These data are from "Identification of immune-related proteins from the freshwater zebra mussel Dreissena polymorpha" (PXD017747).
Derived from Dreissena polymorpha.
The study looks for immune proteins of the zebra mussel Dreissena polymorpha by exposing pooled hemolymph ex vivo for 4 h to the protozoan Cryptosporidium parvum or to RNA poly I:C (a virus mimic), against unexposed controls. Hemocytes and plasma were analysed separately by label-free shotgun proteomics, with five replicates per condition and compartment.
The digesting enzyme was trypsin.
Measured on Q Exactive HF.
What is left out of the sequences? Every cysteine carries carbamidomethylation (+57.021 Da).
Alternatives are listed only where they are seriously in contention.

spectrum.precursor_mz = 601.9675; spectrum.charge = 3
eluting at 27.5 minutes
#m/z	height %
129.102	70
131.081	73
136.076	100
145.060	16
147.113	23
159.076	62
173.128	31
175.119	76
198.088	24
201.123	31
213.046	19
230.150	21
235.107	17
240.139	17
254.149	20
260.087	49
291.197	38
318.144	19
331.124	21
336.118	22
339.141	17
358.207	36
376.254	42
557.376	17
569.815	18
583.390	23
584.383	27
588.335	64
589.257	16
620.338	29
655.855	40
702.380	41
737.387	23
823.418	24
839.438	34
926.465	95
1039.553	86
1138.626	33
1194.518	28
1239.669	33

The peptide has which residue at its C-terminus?
K = lysine.

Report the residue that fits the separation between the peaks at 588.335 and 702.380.
It works out to 114.045, which fits asparagine (N) (residue mass 114.043).

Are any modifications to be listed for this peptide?
No reportable modification.

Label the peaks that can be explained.
129.102 → y1-18
131.081 → a2
136.076 → immonium Y
145.060 → internal SG
147.113 → y1
159.076 → b2
173.128 → internal TV-28
198.088 → b3-18
201.123 → internal TV
230.150 → internal TK
235.107 → internal YA
260.087 → internal SGD
331.124 → b4
336.118 → internal GDY
339.141 → internal SHN
376.254 → y3
569.815 → y10^2
588.335 → y5
620.338 → y11^2
655.855 → y12^2
702.380 → y6
737.387 → y13^2
823.418 → y15^2
839.438 → y7
926.465 → y8
1039.553 → y9
1138.626 → y10
1239.669 → y11

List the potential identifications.
  ASGDYATVISHNPDTKK	very strong